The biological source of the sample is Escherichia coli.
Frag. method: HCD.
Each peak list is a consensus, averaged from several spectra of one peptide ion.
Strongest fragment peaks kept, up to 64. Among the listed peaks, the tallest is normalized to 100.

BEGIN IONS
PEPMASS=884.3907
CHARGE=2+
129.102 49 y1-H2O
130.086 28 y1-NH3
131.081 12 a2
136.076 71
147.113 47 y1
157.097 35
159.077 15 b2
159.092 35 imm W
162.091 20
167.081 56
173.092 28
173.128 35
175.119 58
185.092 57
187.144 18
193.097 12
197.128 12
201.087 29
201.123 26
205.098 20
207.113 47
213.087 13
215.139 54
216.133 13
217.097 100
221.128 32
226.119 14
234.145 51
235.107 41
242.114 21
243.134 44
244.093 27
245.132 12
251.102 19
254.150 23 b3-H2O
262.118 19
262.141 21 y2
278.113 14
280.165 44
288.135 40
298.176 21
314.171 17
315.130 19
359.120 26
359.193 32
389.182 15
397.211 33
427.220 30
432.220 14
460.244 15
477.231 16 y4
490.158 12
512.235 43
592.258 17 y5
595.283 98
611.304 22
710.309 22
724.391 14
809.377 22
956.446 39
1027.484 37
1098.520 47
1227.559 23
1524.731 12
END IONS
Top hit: ASIEDWETMIDTNN[Deamidated]K
ID confidence: 90%
Mods: deamidation on N14 | Explained intensity: 13% | Cleavages seen: 5 of 14 | Residues the ladder does not order: A1-S2, I3-I10, T12-N13